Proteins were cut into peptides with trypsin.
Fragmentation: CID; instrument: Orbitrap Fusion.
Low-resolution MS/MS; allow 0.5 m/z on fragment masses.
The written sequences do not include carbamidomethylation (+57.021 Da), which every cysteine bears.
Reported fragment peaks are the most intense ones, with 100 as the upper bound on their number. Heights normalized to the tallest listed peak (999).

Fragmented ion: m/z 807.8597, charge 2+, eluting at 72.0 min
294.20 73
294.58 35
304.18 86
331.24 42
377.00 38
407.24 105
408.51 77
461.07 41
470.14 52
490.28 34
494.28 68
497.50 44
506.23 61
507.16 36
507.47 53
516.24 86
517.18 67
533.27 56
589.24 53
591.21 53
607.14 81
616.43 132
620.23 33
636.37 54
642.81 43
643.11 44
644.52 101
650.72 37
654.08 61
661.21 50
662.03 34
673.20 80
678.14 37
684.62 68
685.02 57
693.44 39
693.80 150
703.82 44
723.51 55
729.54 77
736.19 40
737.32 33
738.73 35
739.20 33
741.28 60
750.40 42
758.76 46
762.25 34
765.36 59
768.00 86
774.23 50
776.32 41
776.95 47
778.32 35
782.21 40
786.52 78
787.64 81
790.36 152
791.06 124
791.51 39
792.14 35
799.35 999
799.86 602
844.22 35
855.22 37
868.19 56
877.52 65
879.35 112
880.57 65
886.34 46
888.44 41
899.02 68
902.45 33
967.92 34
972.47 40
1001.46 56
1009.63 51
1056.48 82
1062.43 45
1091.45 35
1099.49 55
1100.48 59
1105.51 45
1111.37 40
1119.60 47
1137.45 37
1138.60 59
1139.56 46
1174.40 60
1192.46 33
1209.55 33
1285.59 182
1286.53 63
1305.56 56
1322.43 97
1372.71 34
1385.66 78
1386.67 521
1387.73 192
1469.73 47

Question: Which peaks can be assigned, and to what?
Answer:
| m/z | ion |
|---|---|
| 693.80 | y11²⁺ |
| 879.35 | y7 |
| 407.24 | y3 |
| 607.14 | b5 |
| 1385.66 | y11 |
| 294.20 | y2 |
| 506.23 | y4 |
| 589.24 | b5-H2O |
| 331.24 | b3 |
| 461.07 | b4-NH3 |
| 736.19 | b6 |
| 1137.45 | y9 |
| 1091.45 | b9-H2O |

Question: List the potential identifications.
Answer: TQTM(+15.99)EEDEEVLFK
Match probability: 0.99